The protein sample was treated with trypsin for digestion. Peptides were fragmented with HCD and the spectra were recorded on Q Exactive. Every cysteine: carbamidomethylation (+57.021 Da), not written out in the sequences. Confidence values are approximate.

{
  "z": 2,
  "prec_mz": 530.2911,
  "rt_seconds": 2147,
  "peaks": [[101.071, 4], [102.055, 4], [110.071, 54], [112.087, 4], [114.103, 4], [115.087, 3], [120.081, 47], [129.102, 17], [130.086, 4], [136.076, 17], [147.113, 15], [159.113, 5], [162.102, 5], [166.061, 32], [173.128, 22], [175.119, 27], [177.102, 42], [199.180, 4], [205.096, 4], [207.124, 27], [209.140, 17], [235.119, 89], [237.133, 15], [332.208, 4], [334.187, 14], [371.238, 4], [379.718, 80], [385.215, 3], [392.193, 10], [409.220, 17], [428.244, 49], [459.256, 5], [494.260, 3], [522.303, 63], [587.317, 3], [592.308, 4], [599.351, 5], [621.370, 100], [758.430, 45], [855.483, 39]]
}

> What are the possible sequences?
GFPHVIYAR
Confidence: 0.99

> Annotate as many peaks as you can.
175.119  y1
409.220  y3
522.303  y4
621.370  y5
758.430  y6
379.718  y6²⁺
855.483  y7
428.244  y7²⁺
205.096  b2
392.193  y3-NH3
177.102  a2
207.124  internal PH-CO
209.140  internal HV-CO
235.119  internal PH
237.133  internal HV
334.187  internal PHV
110.071  imm. H
112.087  imm. R-NH3
120.081  imm. F
136.076  imm. Y

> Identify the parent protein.
Mothers against decapentaplegic homolog 4 (SMAD4, Q13485), residues 89 to 97.

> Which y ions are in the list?
y1, y3, y4, y5, y6 and y7.

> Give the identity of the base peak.
The peak at m/z 621.370 is y5: the last 5 residues (VIYAR), charge 1+.

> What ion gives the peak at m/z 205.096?
m/z 205.096 is assigned as b2, that is, the first 2 residues (GF), charge 1+.